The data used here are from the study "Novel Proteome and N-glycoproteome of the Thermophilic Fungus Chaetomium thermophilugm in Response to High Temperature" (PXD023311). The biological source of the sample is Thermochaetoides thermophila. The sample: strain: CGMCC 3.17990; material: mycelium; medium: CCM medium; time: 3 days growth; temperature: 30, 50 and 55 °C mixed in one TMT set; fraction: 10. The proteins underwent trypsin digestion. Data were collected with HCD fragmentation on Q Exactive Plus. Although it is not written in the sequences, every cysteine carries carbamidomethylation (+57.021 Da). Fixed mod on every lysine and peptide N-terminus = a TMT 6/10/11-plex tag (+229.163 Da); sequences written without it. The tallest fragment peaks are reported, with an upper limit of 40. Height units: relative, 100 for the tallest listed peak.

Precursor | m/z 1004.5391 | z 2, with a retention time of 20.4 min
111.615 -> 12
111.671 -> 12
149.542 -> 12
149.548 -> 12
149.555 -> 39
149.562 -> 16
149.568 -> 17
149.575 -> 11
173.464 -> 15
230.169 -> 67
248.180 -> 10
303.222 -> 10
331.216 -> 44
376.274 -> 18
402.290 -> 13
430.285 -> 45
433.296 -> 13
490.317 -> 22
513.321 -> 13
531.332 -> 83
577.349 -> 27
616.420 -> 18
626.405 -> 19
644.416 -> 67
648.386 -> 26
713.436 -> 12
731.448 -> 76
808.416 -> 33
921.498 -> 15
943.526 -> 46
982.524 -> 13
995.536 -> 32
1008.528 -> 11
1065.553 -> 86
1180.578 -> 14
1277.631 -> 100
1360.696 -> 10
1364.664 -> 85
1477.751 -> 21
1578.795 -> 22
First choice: TVTISPDGSLCASGGK (prob. 99%)
Chemical formula: C79[13C]8H148N20[15N]2O29S
Precursor error: -3.8 ppm
Share of listed intensity explained: 86%
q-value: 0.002
Source protein: Putative guanine nucleotide-binding protein (CTHT_0047160, G0S9U0)
Measured neutral mass: 2007.064 Da
Assignments:
111.615 -> 12 "none"
111.671 -> 12 "none"
149.542 -> 12 "none"
149.548 -> 12 "none"
149.555 -> 39 "none"
149.562 -> 16 "none"
149.568 -> 17 "none"
149.575 -> 11 "none"
173.464 -> 15 "none"
230.169 -> 67 "cleaved tag"
248.180 -> 10 "none"
303.222 -> 10 "a1"
331.216 -> 44 "b1"
376.274 -> 18 "y1"
402.290 -> 13 "a2"
430.285 -> 45 "b2"
433.296 -> 13 "y2"
490.317 -> 22 "y3"
513.321 -> 13 "b3-H2O"
531.332 -> 83 "b3"
577.349 -> 27 "y4"
616.420 -> 18 "a4"
626.405 -> 19 "b4-H2O"
644.416 -> 67 "b4"
648.386 -> 26 "y5"
713.436 -> 12 "b5-H2O"
731.448 -> 76 "b5"
808.416 -> 33 "y6"
921.498 -> 15 "y7"
943.526 -> 46 "b7"
982.524 -> 13 "none"
995.536 -> 32 "precursor-H2O++"
1008.528 -> 11 "y8"
1065.553 -> 86 "y9"
1180.578 -> 14 "y10"
1277.631 -> 100 "y11"
1360.696 -> 10 "b11"
1364.664 -> 85 "y12"
1477.751 -> 21 "y13"
1578.795 -> 22 "y14"